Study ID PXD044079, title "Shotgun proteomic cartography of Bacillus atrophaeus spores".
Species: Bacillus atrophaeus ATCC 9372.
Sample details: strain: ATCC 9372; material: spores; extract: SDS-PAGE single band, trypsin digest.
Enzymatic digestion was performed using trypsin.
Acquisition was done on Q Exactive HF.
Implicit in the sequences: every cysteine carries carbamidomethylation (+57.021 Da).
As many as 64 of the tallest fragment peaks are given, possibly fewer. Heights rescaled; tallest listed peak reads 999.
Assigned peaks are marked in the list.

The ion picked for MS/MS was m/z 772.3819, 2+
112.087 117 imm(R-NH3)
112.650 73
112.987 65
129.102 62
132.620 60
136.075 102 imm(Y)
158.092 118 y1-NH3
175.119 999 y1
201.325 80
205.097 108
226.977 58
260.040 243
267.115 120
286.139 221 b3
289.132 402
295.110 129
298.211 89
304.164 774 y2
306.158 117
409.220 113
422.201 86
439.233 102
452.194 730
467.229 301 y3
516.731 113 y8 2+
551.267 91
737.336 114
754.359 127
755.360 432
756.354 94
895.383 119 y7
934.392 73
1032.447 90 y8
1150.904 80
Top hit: DAVLLHAENNYQ(deam)R
Certainty: 0.80
Also possible: DAVLLHAEN(deam)NYQR (confidence 0.10); DAVLLHAENN(deam)YQR (confidence 0.05)
Protein match: Spore membrane component (BATR1942_09340, A0ABM5LYI6)
Taxon: Bacillus atrophaeus